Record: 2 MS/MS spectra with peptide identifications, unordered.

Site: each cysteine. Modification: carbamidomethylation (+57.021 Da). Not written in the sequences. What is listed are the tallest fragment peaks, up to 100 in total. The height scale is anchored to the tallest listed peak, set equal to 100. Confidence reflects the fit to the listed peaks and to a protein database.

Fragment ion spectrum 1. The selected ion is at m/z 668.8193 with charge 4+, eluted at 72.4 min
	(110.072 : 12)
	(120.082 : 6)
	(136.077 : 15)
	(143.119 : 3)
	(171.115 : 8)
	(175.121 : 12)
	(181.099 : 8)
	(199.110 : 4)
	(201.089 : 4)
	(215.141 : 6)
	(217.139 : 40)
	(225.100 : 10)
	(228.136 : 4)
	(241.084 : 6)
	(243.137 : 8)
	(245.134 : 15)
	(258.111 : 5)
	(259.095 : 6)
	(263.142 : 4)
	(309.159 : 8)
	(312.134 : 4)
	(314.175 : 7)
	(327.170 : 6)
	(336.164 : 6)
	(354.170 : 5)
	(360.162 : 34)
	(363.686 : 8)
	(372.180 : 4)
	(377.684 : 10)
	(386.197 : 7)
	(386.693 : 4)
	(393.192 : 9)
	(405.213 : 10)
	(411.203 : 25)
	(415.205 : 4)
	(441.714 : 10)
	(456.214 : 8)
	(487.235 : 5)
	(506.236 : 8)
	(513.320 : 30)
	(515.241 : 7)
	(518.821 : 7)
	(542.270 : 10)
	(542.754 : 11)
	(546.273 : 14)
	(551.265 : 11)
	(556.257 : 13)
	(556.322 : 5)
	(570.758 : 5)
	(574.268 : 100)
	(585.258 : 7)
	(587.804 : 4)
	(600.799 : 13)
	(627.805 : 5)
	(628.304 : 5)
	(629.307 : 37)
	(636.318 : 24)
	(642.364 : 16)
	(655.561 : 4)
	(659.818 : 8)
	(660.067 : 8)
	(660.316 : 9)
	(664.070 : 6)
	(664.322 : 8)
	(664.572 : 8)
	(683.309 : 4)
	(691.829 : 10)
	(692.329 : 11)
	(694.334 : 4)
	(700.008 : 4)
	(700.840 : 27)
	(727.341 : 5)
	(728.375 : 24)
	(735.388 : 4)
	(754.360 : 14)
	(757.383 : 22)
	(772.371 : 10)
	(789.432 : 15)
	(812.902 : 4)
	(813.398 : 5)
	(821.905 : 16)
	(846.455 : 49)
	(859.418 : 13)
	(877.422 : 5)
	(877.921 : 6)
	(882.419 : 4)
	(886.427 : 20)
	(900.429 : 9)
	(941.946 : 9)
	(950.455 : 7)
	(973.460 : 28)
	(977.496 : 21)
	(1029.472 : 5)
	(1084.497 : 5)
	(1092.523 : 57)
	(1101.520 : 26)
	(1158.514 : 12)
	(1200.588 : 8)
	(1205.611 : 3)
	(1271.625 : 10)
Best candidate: HSSVYPTQEELEAVQNMVSHTER selected as M+1 (90%)
Intensity explained: 70%
Bond coverage: 20 of 22
Ions assigned:
110.072 imm H
136.077 imm Y
143.119 AV-CO internal
171.115 AV internal
175.121 y1
181.099 PT-H2O internal
199.110 PT internal
201.089 EA internal
215.141 EL-CO internal
225.100 b2
228.136 VQ internal
241.084 EE-H2O internal
243.137 EL internal
258.111 QE internal
259.095 EE internal
263.142 VY internal
309.159 PTQ-H2O internal
312.134 b3
314.175 LEA internal
327.170 PTQ internal
336.164 b6²⁺
354.170 EEL-H2O internal
372.180 EEL internal
377.684 b7-H2O²⁺
386.693 b7²⁺
393.192 b4-H2O
405.213 y3
411.203 b4
441.714 b8-H2O²⁺
456.214 PTQE internal
487.235 y8²⁺
506.236 b9-H2O²⁺
515.241 b9²⁺
542.270 y4
542.754 y9-NH3²⁺
546.273 a5
551.265 y9²⁺
556.257 b5-H2O
570.758 b10-H2O²⁺
574.268 b5
585.258 PTQEE internal
600.799 y10²⁺
627.805 y11-NH3²⁺
628.304 y11-NH3²⁺ isotope
629.307 y5
636.318 y11²⁺
664.070 prec-H2O⁴⁺
664.322 prec-NH3⁴⁺
664.572 prec-NH3⁴⁺ isotope
691.829 y12-H2O²⁺
692.329 y12-NH3²⁺
700.008 y18³⁺
700.840 y12²⁺
727.341 b13-H2O²⁺
728.375 y6
754.360 y19³⁺
757.383 y13²⁺
772.371 b7
812.902 y14-H2O²⁺
813.398 y14-NH3²⁺
821.905 y14²⁺
859.418 y7
877.422 y15-H2O²⁺
877.921 y15-NH3²⁺
882.419 b8-H2O
886.427 y15²⁺
900.429 b8
941.946 y16-NH3²⁺
950.455 y16²⁺
973.460 y8
1029.472 b9
1084.497 y9-NH3
1101.520 y9
1158.514 b10
1200.588 y10
1271.625 y11

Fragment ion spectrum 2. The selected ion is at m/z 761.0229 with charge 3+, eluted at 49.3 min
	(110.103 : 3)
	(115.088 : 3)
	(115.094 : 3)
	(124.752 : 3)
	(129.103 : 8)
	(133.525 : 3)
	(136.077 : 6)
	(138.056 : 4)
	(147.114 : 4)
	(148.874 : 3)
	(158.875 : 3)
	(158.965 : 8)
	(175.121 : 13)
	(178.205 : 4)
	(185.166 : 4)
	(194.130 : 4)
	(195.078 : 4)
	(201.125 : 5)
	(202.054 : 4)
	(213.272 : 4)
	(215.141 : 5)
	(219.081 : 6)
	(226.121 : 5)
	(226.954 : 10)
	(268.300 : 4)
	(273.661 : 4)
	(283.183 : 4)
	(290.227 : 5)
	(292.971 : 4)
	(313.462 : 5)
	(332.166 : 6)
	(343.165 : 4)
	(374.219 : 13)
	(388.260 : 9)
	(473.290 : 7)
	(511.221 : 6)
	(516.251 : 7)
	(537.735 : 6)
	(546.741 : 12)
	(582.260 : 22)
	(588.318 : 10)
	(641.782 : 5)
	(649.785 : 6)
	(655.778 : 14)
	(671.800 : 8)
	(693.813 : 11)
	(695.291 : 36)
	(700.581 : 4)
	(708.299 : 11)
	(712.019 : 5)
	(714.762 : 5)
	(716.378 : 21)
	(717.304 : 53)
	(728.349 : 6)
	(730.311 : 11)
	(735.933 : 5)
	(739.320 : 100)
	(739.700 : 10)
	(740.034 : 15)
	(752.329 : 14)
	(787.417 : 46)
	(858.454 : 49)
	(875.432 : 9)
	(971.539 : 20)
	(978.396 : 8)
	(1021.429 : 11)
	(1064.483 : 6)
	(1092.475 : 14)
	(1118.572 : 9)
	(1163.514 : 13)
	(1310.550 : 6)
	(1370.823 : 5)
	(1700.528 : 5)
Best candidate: ADRDESSPYAAM[Oxidation]LAAQDVAQR (99%)
Intensity explained: 56%
Bond coverage: 11 of 20
Species: Homo sapiens
Ions assigned:
136.077 imm Y
175.121 y1
219.081 AM[Oxidation] internal
332.166 PYA internal
343.165 QDV internal
374.219 y3
473.290 y4
511.221 b9²⁺
537.735 b10-H2O²⁺
546.741 b10²⁺
582.260 b11²⁺
588.318 y5
655.778 b12²⁺
716.378 y6
739.320 b14-NH3²⁺
739.700 prec-CH4SO³⁺
740.034 prec-CH4SO³⁺ isotope
787.417 y7
858.454 y8
971.539 y9
1021.429 b9
1064.483 a10
1092.475 b10
1118.572 y10
1163.514 b11
1310.550 b12

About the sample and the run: Source species: Homo sapiens. Immunoprecipitation of C11orf52 in HEK293T cells to identify its interacting proteins, as part of the chromosome-centric human proteome project (uPE1 proteins). Sample details: strain: HEK293T; material: cells. Cleaved with trypsin. Acquisition instrument: Orbitrap Fusion Lumos.